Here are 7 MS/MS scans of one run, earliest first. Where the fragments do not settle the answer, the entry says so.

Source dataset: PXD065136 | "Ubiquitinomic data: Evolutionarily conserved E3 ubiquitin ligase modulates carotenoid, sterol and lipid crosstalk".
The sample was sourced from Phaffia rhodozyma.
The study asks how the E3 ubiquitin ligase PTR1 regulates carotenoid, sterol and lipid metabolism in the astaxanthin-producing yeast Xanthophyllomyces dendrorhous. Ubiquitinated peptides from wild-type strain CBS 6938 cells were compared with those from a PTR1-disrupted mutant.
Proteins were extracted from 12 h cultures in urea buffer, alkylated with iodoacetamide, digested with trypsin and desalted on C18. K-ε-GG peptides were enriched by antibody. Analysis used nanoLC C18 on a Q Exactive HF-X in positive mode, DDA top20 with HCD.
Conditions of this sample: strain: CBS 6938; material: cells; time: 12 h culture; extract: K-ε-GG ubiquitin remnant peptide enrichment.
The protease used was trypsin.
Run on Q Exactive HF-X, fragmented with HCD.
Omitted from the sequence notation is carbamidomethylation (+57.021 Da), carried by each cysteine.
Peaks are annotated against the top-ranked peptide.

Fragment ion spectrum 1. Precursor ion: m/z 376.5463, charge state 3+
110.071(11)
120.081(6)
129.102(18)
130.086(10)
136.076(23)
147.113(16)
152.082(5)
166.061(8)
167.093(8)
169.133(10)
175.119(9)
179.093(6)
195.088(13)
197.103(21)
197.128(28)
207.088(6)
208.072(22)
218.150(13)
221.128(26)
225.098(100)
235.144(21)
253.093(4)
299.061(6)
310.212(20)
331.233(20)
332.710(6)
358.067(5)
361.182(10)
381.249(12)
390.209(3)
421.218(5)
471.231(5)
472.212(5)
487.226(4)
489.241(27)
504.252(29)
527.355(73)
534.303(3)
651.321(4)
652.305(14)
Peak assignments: -
Possible sequences: no reliable match

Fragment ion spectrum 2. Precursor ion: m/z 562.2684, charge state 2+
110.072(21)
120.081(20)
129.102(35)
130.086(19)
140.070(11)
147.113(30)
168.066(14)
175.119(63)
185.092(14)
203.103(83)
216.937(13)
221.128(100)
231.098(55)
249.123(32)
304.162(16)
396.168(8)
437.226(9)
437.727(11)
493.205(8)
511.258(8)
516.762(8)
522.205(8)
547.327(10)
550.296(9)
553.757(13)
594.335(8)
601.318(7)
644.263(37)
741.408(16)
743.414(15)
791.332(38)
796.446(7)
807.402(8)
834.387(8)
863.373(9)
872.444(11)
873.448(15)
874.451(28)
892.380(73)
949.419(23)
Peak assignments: 175.119 (y1 +R), 550.296 (y4 +FLD), 807.402 (y6 +QE), 834.387 (b6), 949.419 (b7 +D), 553.757 (precursor-17(2+)), 120.081 (imm. F)
Possible sequences: {"CRQEFLDR": "very high, 98%"}
Bond coverage: 4 of 7
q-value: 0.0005
Species: Phaffia rhodozyma
Order not fixed by the main ion series: C1-R2, Q3-E4, F5-L6

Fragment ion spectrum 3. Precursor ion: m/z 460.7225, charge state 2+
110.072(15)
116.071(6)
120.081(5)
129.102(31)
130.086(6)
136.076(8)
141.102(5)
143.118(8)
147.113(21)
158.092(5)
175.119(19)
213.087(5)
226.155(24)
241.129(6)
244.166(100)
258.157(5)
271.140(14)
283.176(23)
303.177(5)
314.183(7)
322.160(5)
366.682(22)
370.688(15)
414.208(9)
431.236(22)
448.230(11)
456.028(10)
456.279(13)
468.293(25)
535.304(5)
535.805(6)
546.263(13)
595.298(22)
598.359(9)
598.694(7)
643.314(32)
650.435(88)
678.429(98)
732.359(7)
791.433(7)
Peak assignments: 175.119 (y1 +R), 448.230 (y3 +WS), 595.298 (y4 +F), 732.359 (y5 +H), 366.682 (y5(2+)), 158.092 (y1-17), 110.072 (imm. H), 120.081 (imm. F)
Possible sequences: {"STHFWSR": "high, 90%"}
Bond coverage: 4 of 6
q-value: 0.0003
Species: Phaffia rhodozyma
Order not fixed by the main ion series: S1-T2, W5-S6

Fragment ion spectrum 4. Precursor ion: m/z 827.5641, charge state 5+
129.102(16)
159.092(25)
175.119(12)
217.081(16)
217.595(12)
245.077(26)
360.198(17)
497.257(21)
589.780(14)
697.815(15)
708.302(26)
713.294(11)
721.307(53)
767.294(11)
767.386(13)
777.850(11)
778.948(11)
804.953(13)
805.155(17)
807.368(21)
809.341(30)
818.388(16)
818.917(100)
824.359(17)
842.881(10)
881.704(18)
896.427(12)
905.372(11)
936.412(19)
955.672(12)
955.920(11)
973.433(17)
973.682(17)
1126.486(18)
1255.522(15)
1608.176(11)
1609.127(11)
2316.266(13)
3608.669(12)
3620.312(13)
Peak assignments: 708.302 (y6), 807.368 (y7 +V), 936.412 (y8 +E), 589.780 (y9(2+) +K[+114.0429]), 697.815 (y11(2+) +SE), 245.077 (b2 +DE), 767.294 (b8), 905.372 (b17(2+)), 129.102 (y1-18), 217.081 (a2)
Possible sequences: {"DEAGGHEAPEKETAEEEEKQSTEEVSEK[+114.0429]EVSESEEK": "low, 55%", "something unlisted": "low, 45%"}
Likely co-fragmented peptide: VLWEDDEGNVHANR (2+, m/z 827.39): 175.119 (y1), 360.198 (y3), 497.257 (y4), 767.386 (y7), 896.427 (y8), 1126.486 (y10), 1255.522 (y11)

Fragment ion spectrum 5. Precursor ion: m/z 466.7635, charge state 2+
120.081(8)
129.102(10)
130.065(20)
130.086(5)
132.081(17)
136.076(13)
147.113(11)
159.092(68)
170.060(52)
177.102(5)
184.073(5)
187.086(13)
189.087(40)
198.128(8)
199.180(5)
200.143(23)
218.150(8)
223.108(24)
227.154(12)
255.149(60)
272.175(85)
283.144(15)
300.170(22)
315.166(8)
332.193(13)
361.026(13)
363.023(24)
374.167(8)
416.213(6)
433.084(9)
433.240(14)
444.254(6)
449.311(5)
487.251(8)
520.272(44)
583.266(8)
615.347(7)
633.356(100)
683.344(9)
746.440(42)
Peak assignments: 147.113 (y1 +K), 218.150 (y2 +A), 332.193 (y3 +N), 433.240 (y4 +T), 520.272 (y5 +S), 633.356 (y6 +L), 746.440 (y7 +L), 300.170 (b2 +WL), 129.102 (y1-18), 130.086 (y1-17), 315.166 (y3-17), 416.213 (y4-17), 615.347 (y6-18), 272.175 (a2), 189.087 (ST internal), 374.167 (STNA internal), 159.092 (imm. W)
Possible sequences: {"WLLSTNAK": "very high, 99%"}
Bond coverage: 7 of 7
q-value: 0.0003
Order not fixed by the main ion series: none

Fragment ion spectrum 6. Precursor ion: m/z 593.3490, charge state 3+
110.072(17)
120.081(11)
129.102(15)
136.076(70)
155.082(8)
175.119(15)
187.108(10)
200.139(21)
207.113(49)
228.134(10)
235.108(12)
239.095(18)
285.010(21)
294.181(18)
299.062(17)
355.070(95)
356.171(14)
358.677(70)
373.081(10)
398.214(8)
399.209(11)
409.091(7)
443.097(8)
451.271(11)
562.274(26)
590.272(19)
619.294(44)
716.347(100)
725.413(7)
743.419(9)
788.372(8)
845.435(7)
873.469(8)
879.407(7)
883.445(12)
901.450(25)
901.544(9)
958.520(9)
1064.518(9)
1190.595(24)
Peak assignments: 398.214 (y3 +HNK), 743.419 (y6 +FVV), 725.413 (y13(2+)), 129.102 (y1-18), 110.072 (imm. H), 120.081 (imm. F)
Possible sequences: {"KVTPPTQLGIFVVHNK": "low, 60%", "something unlisted": "low, 40%"}
Likely co-fragmented peptide: SFAFHPTLYPGYSHR (3+, m/z 593.96): 175.119 (y1), 235.108 (b2), 399.209 (y3), 562.274 (y4), 590.272 (b5), 619.294 (y5), 716.347 (y6), 788.372 (b7), 879.407 (y7), 1064.518 (b9), 1190.595 (y10)

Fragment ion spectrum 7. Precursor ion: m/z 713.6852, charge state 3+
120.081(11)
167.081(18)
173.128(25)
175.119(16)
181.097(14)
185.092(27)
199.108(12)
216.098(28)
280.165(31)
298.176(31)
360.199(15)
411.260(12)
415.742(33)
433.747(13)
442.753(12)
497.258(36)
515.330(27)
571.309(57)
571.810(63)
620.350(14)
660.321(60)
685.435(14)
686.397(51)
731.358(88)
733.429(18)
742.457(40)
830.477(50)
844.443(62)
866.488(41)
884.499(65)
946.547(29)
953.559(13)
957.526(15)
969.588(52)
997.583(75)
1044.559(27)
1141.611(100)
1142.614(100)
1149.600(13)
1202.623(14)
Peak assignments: 175.119 (y1 +R), 515.330 (y5), 685.435 (y7 +GI), 742.457 (y8 +G), 946.547 (y10 +GF), 216.098 (b2 +SQ), 120.081 (imm. F)
Possible sequences: {"SQEGNQFCK[+114.0429]GFGGIGGLLR": "high, 90%"}
Bond coverage: 6 of 18
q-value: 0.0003
Species: Phaffia rhodozyma
Order not fixed by the main ion series: S1-Q2, E3-K9, G10-F11, G13-I14, G15-L18
Likely co-fragmented peptide: SIPTPAQTAAPSGMPPFTQLK (3+, m/z 714.04): 298.176 (b3), 733.429 (y6), 830.477 (y7), 1202.623 (y11)